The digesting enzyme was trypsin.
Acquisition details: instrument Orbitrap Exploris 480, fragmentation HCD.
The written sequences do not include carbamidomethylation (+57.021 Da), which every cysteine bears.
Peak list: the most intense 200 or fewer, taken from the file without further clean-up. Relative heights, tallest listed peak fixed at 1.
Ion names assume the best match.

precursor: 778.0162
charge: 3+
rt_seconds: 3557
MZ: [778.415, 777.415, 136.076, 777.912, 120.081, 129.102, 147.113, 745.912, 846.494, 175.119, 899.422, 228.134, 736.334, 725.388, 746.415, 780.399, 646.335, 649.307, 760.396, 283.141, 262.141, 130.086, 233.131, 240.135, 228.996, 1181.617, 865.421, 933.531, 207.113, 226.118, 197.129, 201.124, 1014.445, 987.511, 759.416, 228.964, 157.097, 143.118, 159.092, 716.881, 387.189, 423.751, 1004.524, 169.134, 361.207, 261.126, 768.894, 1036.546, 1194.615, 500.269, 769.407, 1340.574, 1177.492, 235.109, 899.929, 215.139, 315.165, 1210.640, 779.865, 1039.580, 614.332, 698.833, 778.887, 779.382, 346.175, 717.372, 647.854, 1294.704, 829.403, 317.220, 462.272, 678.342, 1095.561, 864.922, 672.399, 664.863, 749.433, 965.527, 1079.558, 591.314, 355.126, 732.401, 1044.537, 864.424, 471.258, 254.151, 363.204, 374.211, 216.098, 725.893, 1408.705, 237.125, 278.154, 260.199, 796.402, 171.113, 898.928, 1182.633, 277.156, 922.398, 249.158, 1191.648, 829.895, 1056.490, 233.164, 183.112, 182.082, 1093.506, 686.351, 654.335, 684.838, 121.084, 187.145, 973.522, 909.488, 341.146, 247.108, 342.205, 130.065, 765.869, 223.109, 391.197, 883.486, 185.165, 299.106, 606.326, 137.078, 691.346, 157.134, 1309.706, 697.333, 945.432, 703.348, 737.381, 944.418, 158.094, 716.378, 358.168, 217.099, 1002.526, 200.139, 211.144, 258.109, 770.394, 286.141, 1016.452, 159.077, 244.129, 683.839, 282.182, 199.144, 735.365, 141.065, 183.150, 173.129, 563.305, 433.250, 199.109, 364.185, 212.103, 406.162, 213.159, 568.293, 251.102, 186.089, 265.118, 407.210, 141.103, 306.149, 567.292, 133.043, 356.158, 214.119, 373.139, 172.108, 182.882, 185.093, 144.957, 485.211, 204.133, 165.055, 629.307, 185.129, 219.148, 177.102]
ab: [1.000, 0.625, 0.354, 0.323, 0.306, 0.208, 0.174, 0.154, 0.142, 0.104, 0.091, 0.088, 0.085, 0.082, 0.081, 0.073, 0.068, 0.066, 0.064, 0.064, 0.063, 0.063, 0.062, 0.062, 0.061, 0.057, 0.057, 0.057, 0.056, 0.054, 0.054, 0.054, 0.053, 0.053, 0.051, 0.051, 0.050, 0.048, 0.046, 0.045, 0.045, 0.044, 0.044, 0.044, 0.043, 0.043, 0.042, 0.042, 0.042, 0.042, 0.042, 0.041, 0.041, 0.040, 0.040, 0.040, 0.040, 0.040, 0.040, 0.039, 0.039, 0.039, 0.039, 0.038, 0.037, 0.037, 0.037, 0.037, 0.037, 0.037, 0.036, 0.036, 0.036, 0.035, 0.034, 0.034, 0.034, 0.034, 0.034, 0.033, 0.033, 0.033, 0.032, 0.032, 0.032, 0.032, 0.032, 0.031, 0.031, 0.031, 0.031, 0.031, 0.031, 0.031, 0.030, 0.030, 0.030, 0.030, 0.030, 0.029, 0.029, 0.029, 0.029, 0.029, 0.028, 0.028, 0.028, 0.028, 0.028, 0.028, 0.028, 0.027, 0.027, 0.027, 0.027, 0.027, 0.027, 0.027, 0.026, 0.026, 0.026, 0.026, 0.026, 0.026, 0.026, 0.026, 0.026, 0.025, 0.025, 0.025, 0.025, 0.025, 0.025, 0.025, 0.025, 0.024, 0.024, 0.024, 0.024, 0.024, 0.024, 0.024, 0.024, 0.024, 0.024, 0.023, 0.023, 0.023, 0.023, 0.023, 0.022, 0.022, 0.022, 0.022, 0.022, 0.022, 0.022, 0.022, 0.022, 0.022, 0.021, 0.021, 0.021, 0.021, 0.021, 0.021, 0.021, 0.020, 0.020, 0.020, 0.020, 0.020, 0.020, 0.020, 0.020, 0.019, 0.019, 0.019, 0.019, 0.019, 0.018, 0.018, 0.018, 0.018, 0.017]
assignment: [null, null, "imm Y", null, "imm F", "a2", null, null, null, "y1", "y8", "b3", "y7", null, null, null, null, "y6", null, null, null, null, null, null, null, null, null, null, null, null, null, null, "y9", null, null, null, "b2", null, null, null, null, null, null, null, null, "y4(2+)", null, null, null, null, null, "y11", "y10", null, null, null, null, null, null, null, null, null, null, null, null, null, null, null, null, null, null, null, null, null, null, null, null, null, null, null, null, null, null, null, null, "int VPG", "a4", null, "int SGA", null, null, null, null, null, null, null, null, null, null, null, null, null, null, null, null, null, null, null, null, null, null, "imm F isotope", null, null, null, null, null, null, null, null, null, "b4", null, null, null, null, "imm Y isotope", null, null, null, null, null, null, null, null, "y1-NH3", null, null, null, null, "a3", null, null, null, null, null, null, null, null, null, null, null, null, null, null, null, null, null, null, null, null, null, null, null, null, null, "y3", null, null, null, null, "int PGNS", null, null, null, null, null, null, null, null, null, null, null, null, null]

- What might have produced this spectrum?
  * GVAYVPGNSFYYDYSGANTMR (near certain, 99%)

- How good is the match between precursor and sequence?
  The m/z should be 778.0162 in theory, so the error is +0.1 ppm.

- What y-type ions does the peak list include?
  y1, y3, y4, y6, y7, y8, y9, y10 and y11.

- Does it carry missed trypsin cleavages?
  No site was missed.